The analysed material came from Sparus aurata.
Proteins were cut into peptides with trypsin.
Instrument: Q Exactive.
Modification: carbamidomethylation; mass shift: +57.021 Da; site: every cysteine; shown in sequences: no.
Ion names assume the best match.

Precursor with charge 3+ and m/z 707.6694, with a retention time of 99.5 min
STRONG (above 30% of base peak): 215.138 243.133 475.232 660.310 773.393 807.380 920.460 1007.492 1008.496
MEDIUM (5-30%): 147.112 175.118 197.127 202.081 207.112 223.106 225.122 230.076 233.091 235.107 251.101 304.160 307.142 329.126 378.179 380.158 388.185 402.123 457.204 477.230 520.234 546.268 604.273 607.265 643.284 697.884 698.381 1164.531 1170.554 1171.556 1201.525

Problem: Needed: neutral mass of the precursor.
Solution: The m/z less the proton mass (1.00728), all multiplied by 3, is 2119.986 Da.

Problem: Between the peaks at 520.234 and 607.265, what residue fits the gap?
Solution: The separation is 87.031, consistent with serine (S) at residue mass 87.032.

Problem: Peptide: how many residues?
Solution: It has 19 residues.

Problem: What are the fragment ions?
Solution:
175.12  y1 +R
304.16  y2 +E
520.23  y4 +SE
607.27  y5 +S
807.38  y7 +VT
920.46  y8 +I
1164.53  y10 +DE
230.08  b2 +ND
402.12  b4 +GD
1201.53  b11
202.08  a2

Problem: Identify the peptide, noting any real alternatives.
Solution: NDGDVTNKIDEIVTSSEER
Chance of being right: 99%

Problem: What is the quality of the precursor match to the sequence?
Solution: The expected m/z is 707.6696, making the error -0.3 ppm.

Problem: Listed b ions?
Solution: b2, b4 and b11.

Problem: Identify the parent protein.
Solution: Ig-like domain-containing protein (A0A671USN8), residues 279 to 297.

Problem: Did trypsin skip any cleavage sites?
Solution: 1 (after K8).